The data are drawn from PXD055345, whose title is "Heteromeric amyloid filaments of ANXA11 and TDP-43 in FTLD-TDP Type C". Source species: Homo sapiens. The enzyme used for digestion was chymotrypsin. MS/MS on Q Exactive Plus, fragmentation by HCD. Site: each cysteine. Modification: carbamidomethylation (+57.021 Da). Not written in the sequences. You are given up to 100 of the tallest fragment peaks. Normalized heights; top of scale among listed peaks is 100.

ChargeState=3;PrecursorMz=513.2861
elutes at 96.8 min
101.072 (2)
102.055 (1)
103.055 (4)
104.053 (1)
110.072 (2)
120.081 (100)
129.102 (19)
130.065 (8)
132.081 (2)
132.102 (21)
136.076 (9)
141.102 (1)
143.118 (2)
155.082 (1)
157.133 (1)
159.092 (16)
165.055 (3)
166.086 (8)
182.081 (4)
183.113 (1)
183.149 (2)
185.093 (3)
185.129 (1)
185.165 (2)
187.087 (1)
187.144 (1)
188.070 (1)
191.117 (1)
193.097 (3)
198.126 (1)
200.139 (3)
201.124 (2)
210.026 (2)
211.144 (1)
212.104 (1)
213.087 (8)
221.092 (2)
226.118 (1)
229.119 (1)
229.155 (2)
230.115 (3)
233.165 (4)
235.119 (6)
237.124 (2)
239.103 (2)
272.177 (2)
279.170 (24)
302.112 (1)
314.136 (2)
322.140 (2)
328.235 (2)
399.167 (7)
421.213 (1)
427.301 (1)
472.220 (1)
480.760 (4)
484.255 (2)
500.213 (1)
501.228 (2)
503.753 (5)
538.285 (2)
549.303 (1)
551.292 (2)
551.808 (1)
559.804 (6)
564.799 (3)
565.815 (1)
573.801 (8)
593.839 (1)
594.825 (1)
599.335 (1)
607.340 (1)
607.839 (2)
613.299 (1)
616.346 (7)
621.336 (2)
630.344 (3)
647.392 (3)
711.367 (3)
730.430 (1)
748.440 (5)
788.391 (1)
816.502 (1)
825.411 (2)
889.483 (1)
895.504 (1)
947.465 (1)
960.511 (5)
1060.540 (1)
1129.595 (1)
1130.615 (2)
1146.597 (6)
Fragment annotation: 132.102 [y(1)], 279.170 [y(2)], 200.139 [b(2)], 328.235 [b(3)], 427.301 [b(4)], 647.392 [b(6)], 748.440 [b(7)], 960.511 [b(9)], 480.760 [b(9)++], 1146.597 [b(10)], 573.801 [b(10)++], 630.344 [b(11)++], 183.113 [b(2)-NH3], 730.430 [b(7)-H2O], 564.799 [b(10)-H2O++], 621.336 [b(11)-H2O++], 185.093 [int PD-CO], 193.097 [int GY-CO], 213.087 [int PD], 221.092 [int GY], 302.112 [int DW], 314.136 [int TPD], 322.140 [int GYT], 399.167 [int PDW], 500.213 [int TPDW], 120.081 [imm(F)], 136.076 [imm(Y)], 159.092 [imm(W)]
Match: AKKVGYTPDWIFL
ID confidence: 0.99
Modifications: none
Matched intensity: 62%
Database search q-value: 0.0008
Observed mass: 1536.836 Da